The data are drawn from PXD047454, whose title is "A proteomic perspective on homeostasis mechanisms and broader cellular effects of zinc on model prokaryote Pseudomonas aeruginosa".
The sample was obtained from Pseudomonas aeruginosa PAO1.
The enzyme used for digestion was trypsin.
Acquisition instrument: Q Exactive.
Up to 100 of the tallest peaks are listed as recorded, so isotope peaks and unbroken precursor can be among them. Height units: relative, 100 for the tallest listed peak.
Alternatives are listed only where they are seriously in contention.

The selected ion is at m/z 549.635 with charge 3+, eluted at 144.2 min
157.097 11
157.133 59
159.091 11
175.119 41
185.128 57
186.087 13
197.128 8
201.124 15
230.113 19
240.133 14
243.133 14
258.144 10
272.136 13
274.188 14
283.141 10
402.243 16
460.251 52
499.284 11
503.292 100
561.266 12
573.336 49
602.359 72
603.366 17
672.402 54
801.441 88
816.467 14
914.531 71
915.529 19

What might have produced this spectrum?
GVTQIGQFDVVTLNR
P(correct): 99%

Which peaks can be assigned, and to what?
b2 (157.097) | y1 (175.119) | b3-H2O (240.133) | b3 (258.144) | y2-NH3 (272.136) | y3 (402.243) | b5 (499.284) | y4 (503.292) | y5 (602.359) | y5 isotope (603.366)
Further peaks fit a co-eluting peptide: AILEVLGEVR/2 at m/z 549.83, with b2 (185.128) | y2 (274.188) | y4 (460.251) | y5 (573.336) | y6 (672.402) | y7 (801.441) | y8 (914.531)